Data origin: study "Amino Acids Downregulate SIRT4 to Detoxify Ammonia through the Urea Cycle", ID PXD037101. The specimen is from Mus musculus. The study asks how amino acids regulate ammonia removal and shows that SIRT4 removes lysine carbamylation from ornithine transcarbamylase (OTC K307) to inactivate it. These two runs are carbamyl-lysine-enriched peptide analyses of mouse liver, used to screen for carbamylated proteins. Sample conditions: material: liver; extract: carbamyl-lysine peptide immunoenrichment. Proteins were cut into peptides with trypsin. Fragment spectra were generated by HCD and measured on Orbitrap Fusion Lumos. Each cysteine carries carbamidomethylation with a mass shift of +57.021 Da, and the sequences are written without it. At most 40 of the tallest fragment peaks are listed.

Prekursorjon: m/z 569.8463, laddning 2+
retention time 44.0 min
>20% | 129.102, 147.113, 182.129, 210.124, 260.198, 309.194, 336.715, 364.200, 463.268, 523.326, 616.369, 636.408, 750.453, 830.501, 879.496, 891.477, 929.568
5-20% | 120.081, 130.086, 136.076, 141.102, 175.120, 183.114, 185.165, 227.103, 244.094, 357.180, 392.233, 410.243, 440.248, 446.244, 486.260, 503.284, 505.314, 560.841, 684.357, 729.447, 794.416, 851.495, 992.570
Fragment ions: none made
Candidate sequences: not identified